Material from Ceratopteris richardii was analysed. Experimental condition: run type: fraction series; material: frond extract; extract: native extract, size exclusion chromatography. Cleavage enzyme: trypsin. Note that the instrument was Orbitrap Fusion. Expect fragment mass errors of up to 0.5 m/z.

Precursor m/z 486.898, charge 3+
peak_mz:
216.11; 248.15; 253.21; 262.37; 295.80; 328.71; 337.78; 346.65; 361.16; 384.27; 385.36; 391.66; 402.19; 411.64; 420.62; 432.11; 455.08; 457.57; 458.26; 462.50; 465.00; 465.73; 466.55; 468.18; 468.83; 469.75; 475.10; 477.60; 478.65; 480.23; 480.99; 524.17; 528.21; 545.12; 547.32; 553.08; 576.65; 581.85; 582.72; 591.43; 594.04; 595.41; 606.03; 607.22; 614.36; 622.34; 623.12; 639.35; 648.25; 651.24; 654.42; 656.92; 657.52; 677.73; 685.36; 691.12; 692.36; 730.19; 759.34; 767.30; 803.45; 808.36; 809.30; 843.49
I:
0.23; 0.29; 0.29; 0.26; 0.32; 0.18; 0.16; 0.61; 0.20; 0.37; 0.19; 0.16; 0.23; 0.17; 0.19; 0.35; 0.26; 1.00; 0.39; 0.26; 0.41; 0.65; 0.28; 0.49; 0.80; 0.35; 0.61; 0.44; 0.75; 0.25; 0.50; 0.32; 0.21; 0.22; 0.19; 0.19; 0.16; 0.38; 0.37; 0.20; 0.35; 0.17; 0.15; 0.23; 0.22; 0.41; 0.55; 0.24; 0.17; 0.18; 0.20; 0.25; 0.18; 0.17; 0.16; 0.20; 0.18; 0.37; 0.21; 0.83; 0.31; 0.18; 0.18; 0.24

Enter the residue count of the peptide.
It contains 12 residues.

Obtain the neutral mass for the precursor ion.
Applying (m/z − 1.00728) × 3 yields 1457.672 Da.

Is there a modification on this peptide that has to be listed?
Yes, it bears oxidation on M6.

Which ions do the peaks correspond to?
m/z 248.15: y2
m/z 361.16: y3
m/z 524.17: y4
m/z 639.35: y5
m/z 767.30: y6
m/z 384.27: y6++
m/z 457.57: y7++
m/z 622.34: y10++
m/z 216.11: b2
m/z 545.12: b5
m/z 346.65: b6++
m/z 468.18: b8++
m/z 656.92: b11++
m/z 528.21: b5-NH3
m/z 480.99: parent-H2O+++

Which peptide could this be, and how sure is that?
SKEEAM[Oxidation]QDYITK (confidence 99%)

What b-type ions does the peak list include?
b2, b5, b6, b8 and b11.

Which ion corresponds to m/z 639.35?
Peak m/z 639.35 -> y5: the last 5 residues (DYITK), charge 1+.

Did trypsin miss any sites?
1 skipped, after K2.